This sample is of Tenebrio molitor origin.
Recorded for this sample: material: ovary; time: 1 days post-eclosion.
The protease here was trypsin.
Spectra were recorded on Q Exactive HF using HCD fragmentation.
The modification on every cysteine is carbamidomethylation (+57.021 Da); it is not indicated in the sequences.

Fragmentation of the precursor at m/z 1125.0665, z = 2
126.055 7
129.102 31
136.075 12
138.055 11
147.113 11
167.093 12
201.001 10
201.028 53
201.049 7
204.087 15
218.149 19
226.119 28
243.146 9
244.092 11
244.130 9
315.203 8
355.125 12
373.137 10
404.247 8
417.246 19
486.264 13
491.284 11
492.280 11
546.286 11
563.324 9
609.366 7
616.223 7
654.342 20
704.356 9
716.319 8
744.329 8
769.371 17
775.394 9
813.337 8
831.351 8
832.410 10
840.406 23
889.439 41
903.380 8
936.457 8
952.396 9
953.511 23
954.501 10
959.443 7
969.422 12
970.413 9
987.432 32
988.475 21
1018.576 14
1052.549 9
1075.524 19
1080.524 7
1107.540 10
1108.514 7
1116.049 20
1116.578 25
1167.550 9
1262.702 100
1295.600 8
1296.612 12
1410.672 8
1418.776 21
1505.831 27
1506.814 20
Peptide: ENEENKSGVPLVIADYSSVAK [99%]
Modified residues: none | Error: -1.7 ppm | Protein: Uncharacterized protein (GEV33_009309, A0A8J6HF14) | Location: 20-40 | Taxon: Tenebrio molitor | Precursor neutral mass: 2248.118 Da | Specificity: one end was not made by the enzyme
Peak labels: y1 = 147.113; y2 = 218.149; y4 = 404.247; y5 = 491.284; y6 = 654.342; y7 = 769.371; y8 = 840.406; y9 = 953.511; y10 = 1052.549; y12 = 1262.702; y14 = 1418.776; y15 = 1505.831; b2 = 244.092; b3 = 373.137; b5 = 616.223; b6 = 744.329; b7 = 831.351; b9 = 987.432; y1-H2O = 129.102; y9-NH3 = 936.457; b3-H2O = 355.125; b7-H2O = 813.337; b9-H2O = 969.422; b9-NH3 = 970.413; a6 = 716.319; a9 = 959.443; prec-H2O++ = 1116.049; internal-SGV-H2O = 226.119; internal-NK = 243.146; internal-SGV = 244.130; Imm-Y = 136.075